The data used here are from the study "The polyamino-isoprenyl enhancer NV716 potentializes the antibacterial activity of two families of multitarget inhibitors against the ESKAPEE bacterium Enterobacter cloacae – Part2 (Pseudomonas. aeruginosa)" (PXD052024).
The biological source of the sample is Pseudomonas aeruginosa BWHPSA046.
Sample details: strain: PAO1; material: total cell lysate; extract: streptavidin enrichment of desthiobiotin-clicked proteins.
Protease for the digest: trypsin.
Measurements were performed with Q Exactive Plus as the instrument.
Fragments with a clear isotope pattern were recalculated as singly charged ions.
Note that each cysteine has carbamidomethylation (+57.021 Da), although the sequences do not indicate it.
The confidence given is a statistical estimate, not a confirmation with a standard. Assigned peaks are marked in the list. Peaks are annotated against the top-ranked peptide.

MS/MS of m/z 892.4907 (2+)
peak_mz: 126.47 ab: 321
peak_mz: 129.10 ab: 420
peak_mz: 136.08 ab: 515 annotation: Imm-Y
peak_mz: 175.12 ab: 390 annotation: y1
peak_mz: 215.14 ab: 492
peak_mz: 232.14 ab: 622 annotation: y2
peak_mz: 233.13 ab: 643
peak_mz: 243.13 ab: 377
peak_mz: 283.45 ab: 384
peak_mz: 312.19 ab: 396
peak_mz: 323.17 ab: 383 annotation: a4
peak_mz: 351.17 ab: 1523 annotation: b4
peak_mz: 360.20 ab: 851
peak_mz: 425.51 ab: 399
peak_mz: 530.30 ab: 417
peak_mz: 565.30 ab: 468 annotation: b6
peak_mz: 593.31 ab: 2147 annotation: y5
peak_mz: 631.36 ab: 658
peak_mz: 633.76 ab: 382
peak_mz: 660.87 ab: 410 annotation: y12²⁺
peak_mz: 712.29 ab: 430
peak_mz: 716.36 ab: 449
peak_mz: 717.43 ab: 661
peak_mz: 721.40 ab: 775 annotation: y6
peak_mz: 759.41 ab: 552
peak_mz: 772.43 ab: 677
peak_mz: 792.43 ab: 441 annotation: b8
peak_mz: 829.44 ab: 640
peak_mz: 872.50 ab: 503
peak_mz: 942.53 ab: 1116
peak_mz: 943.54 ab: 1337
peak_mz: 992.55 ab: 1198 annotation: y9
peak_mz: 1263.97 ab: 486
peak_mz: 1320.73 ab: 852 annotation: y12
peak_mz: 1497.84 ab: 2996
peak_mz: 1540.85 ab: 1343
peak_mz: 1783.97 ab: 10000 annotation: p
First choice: (pyro)-QPAALTNLTGIKPTYGR [high, 99%]
Formula: C80H130N22O24; Theoretical neutral mass: 1782.9628 Da; Precursor mass error: +2.2 ppm; Matched intensity: 54%; Bonds covered: 8 of 16; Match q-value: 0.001; Source protein: Glutamyl-tRNA(Gln) amidotransferase subunit A (gatA, Q9HVT8); Position in protein: 179-195; Organism: Pseudomonas aeruginosa; Order not fixed by the main ion series: Q1-A4, N7-L8, T9-I11, P13-Y15